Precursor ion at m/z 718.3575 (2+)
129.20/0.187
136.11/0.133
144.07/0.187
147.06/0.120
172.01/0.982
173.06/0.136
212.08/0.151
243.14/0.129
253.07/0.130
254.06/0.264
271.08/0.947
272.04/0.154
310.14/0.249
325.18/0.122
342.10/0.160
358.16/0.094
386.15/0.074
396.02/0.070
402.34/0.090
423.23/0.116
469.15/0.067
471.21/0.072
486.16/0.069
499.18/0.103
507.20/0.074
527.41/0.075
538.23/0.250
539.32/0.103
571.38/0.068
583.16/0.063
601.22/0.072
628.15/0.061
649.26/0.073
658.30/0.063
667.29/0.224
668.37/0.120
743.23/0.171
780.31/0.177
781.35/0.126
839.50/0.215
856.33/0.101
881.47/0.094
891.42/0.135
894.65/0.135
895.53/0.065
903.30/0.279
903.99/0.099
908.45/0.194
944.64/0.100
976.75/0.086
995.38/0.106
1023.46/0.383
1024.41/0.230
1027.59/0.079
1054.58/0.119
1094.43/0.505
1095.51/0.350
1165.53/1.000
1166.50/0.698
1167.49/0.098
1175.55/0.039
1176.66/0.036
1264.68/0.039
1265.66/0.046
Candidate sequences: {"NGVAADQLEDIYK": "near certain, 99%"}
Chemical formula: C62H98N16O23; Calculated mass: 1434.6991 Da; Precursor mass error: +1.0 ppm; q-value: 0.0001; Neutral mass: 1434.700 Da
Ion assignments:
129.20/0.187 = n/a
136.11/0.133 = imm Y
144.07/0.187 = a2
147.06/0.120 = y1
172.01/0.982 = b2
173.06/0.136 = n/a
212.08/0.151 = n/a
243.14/0.129 = a3
253.07/0.130 = b3-18
254.06/0.264 = b3-17
271.08/0.947 = b3
272.04/0.154 = n/a
310.14/0.249 = y2
325.18/0.122 = b4-17
342.10/0.160 = b4
358.16/0.094 = n/a
386.15/0.074 = n/a
396.02/0.070 = b5-17
402.34/0.090 = n/a
423.23/0.116 = y3
469.15/0.067 = n/a
471.21/0.072 = n/a
486.16/0.069 = n/a
499.18/0.103 = n/a
507.20/0.074 = n/a
527.41/0.075 = n/a
538.23/0.250 = y4
539.32/0.103 = y4+i
571.38/0.068 = n/a
583.16/0.063 = y10^2
601.22/0.072 = n/a
628.15/0.061 = n/a
649.26/0.073 = y5-18
658.30/0.063 = n/a
667.29/0.224 = y5
668.37/0.120 = y5+i
743.23/0.171 = n/a
780.31/0.177 = y6
781.35/0.126 = n/a
839.50/0.215 = n/a
856.33/0.101 = n/a
881.47/0.094 = n/a
891.42/0.135 = y7-17
894.65/0.135 = n/a
895.53/0.065 = n/a
903.30/0.279 = n/a
903.99/0.099 = n/a
908.45/0.194 = y7
944.64/0.100 = n/a
976.75/0.086 = n/a
995.38/0.106 = b10-18
1023.46/0.383 = y8
1024.41/0.230 = y8+i
1027.59/0.079 = n/a
1054.58/0.119 = n/a
1094.43/0.505 = y9
1095.51/0.350 = y9+i
1165.53/1.000 = y10
1166.50/0.698 = y10+i
1167.49/0.098 = n/a
1175.55/0.039 = n/a
1176.66/0.036 = n/a
1264.68/0.039 = y11
1265.66/0.046 = n/a

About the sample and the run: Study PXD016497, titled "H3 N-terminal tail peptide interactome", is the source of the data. Sample from Xenopus laevis. Digest: trypsin. Which instrument and fragmentation? Orbitrap Fusion and HCD. Expect fragment mass errors of up to 0.5 m/z.